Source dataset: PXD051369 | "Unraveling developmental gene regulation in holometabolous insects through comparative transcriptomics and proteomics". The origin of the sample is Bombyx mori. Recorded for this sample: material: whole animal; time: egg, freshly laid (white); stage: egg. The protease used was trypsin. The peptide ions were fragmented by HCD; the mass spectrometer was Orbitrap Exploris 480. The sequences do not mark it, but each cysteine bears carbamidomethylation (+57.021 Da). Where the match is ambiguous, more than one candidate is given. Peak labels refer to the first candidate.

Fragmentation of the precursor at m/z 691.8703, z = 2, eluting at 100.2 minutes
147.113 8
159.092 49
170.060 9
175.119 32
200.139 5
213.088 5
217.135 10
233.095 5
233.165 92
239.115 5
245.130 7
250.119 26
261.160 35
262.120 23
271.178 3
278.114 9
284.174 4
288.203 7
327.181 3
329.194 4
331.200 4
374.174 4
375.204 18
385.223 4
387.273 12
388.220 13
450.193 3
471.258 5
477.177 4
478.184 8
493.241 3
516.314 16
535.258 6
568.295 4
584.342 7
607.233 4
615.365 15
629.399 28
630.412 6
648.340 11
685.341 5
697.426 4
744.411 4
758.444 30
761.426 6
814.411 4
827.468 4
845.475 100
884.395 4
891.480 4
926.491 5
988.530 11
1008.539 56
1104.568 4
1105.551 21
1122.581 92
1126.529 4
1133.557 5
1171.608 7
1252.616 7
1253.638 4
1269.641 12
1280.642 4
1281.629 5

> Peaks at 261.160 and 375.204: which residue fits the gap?
Taking the difference yields 114.044, in agreement with asparagine (N), residue mass 114.043.

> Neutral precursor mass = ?
In daltons, 1381.726, from (m/z − 1.00728) × 2.

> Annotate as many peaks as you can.
y1 (175.119) | y2 (288.203) | y3 (387.273) | y4 (516.314) | y5 (629.399) | y6 (758.444) | y7 (845.475) | y8 (1008.539) | y9 (1122.581) | y10 (1269.641) | b2 (261.160) | b3 (375.204) | y2-NH3 (271.178) | y7-H2O (827.468) | y9-H2O (1104.568) | y9-NH3 (1105.551) | y10-NH3 (1252.616) | a2 (233.165) | int(NY-CO) (250.119) | int(FN) (262.120) | int(NY) (278.114)

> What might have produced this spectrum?
LFNYSEIEVLR
Est. probability: 99%